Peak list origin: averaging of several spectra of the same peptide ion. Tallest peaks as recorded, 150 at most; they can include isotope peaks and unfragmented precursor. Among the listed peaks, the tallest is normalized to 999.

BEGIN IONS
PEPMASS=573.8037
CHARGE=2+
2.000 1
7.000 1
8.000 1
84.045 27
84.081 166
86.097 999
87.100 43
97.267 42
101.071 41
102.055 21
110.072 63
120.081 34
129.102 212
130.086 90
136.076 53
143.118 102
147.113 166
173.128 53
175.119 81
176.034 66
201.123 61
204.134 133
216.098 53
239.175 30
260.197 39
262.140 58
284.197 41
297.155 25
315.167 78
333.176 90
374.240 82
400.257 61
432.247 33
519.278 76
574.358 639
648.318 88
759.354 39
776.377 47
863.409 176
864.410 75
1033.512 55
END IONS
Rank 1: LGLSQESVADK
P(correct): 99%
Close rivals: nothing close
PTMs: none
Chemical formula: C48H83N13O19
Calculated mass: 1145.5928 Da
Matched intensity: 68%
Fragment ions:
147.113 → y1
262.140 → y2
333.176 → y3
432.247 → y4
519.278 → y5
648.318 → y6
776.377 → y7
863.409 → y8
1033.512 → y10
284.197 → b3
129.102 → y1-H2O
130.086 → y1-NH3
315.167 → y3-H2O
759.354 → y7-NH3
143.118 → a2
173.128 → int(LS-CO)
201.123 → int(LS)
216.098 → int(SQ)
84.045 → E-H2O immonium
84.081 → K-NH3 immonium
86.097 → L/I immonium
101.071 → Q immonium
102.055 → E immonium
87.100 → L/I immonium isotope
864.410 → y8 isotope

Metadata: Source species: Escherichia coli. Acquired with HCD fragmentation.